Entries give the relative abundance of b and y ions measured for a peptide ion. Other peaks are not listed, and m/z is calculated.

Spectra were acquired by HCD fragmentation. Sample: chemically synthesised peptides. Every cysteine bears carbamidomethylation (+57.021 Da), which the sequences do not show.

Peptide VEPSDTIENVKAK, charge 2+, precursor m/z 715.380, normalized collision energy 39
• 147.113 (0.66) "y1"
• 218.150 (0.85) "y2"
• 229.118 (0.76) "b2"
• 346.245 (0.86) "y3"
• 445.313 (0.30) "y4"
• 509.282 (0.05) "y9^2+"
• 528.230 (0.09) "b5"
• 552.798 (0.09) "y10^2+"
• 559.356 (0.52) "y5"
• 601.325 (0.43) "y11^2+"
• 688.399 (0.91) "y6"
• 801.483 (0.47) "y7"
• 902.531 (0.46) "y8"
• 1017.557 (0.60) "y9"
• 1104.589 (1.00) "y10"
• 1201.642 (0.51) "y11"

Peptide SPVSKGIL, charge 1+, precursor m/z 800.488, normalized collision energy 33
• 185.092 (0.55) "b2"
• 284.160 (0.84) "b3"
• 371.193 (0.54) "b4"
• 430.302 (0.48) "y4"
• 499.287 (0.47) "b5"
• 517.334 (0.42) "y5"
• 556.309 (1.00) "b6"
• 669.393 (0.67) "b7"

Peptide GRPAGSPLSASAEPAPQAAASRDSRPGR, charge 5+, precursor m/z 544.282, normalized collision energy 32
• 175.119 (0.01) "y1"
• 214.130 (0.02) "b2"
• 243.151 (0.01) "y4^2+"
• 263.640 (0.02) "b6^2+"
• 286.667 (0.53) "y5^2+"
• 312.167 (0.49) "b7^2+"
• 329.193 (0.04) "y3"
• 368.709 (0.13) "b8^2+"
• 412.225 (0.13) "b9^2+"
• 439.241 (0.06) "b5"
• 447.743 (0.05) "b10^2+"
• 456.908 (0.56) "y13^3+"
• 480.587 (0.07) "y14^3+"
• 491.259 (0.05) "b11^2+"
• 512.938 (1.00) "y15^3+"
• 526.273 (0.45) "b6"
• 526.778 (0.01) "b12^2+"
• 536.784 (0.02) "y10^2+"
• 555.952 (0.07) "y16^3+"
• 572.302 (0.07) "y11^2+"
• 579.631 (0.06) "y17^3+"
• 591.299 (0.03) "b13^2+"
• 608.642 (0.19) "y18^3+"
• 623.326 (0.01) "b7"
• 632.321 (0.05) "y19^3+"
• 636.332 (0.04) "y12^2+"
• 661.331 (0.09) "y20^3+"
• 684.858 (0.47) "y13^2+"
• 687.353 (0.01) "y6"
• 720.377 (0.09) "y14^2+"
• 736.410 (0.20) "b8"
• 760.388 (0.17) "y23^3+"
• 768.903 (0.94) "y15^2+"
• 823.442 (0.07) "b9"
• 833.424 (0.07) "y16^2+"
• 868.943 (0.04) "y17^2+"
• 894.479 (0.05) "b10"
• 912.459 (0.04) "y18^2+"
• 1052.548 (0.01) "b12"
• 1181.591 (0.01) "b13"

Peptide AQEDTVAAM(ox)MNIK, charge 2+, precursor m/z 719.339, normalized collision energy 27
• 147.113 (0.11) "y1"
• 200.103 (0.65) "b2"
• 260.197 (0.05) "y2"
• 329.146 (0.18) "b3"
• 362.180 (0.03) "y6^2+"
• 374.240 (0.07) "y3"
• 444.173 (0.11) "b4"
• 505.280 (0.10) "y4"
• 545.220 (0.12) "b5"
• 644.289 (0.12) "b6"
• 652.316 (0.18) "y5"
• 683.821 (0.03) "y12^2+"
• 715.326 (0.05) "b7"
• 723.353 (0.45) "y6"
• 786.363 (0.01) "b8"
• 794.390 (1.00) "y7"
• 893.458 (0.36) "y8"
• 933.398 (0.01) "b9"
• 994.506 (0.23) "y9"
• 1109.533 (0.35) "y10"
• 1238.576 (0.64) "y11"
• 1291.566 (0.03) "b12"

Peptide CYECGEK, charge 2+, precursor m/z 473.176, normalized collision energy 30
• 147.113 (0.21) "y1"
• 276.155 (0.04) "y2"
• 324.101 (0.17) "b2"
• 333.177 (0.22) "y3"
• 393.160 (0.02) "y6^2+"
• 453.144 (0.12) "b3"
• 493.208 (0.46) "y4"
• 622.250 (1.00) "y5"
• 785.313 (0.44) "y6"

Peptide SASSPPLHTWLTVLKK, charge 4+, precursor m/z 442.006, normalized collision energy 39
• 147.113 (0.97) "y1"
• 159.076 (1.00) "b2"
• 246.108 (0.09) "b3"
• 275.208 (0.74) "y2"
• 388.292 (0.55) "y3"
• 487.360 (0.25) "y4"
• 563.343 (0.20) "y9^2+"
• 588.408 (0.42) "y5"
• 668.411 (0.08) "y11^2+"
• 701.492 (0.23) "y6"
• 716.937 (0.11) "y12^2+"
• 887.571 (0.15) "y7"
• 988.619 (0.20) "y8"